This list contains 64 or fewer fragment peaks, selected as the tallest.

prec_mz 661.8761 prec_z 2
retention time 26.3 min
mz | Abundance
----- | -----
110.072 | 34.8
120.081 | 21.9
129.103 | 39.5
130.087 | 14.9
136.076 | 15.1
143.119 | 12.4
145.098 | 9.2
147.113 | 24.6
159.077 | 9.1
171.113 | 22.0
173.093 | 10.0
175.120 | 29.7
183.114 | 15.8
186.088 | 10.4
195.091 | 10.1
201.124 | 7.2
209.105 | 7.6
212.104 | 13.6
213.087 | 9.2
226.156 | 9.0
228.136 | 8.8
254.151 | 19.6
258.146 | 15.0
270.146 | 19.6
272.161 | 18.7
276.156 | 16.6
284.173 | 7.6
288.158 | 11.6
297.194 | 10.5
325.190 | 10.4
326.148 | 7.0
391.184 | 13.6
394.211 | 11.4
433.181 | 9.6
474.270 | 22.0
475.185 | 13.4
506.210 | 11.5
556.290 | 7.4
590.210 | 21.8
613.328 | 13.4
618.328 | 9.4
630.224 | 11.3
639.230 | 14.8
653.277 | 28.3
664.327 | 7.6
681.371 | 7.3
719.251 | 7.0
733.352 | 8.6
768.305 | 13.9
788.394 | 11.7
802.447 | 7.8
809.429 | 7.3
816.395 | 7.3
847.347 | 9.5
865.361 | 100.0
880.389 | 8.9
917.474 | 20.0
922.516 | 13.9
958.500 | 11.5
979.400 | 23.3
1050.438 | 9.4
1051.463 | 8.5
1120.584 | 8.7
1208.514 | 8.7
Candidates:
* SSLLLQSNPVHK (confidence 0.90)
Elemental formula: C58H99N17O18; Theoretical neutral mass: 1321.7354 Da; Mass error: +1.7 ppm; Intensity explained: 19%; Backbone bonds with an ion: 6 of 11
Peak labels: 110.072 -> Imm-H | 129.103 -> y_1-H2O | 130.087 -> y_1-NH3 | 147.113 -> y_1 | 270.146 -> b_3-H2O | 284.173 -> y_2 | 288.158 -> b_3 | 681.371 -> y_6 | 809.429 -> y_7 | 922.516 -> y_8
Probably mixed in: LGTANPDFDDEK (2+), giving 171.113 -> b_2 | 272.161 -> b_3 | 276.156 -> y_2 | 391.184 -> y_3 | 506.210 -> y_4 | 653.277 -> y_5 | 768.305 -> y_6 | 816.395 -> b_8 | 865.361 -> y_7 | 979.400 -> y_8 | 1050.438 -> y_9 | 1208.514 -> y_11

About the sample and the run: The proteins underwent trypsin digestion. The data were collected using HCD fragmentation.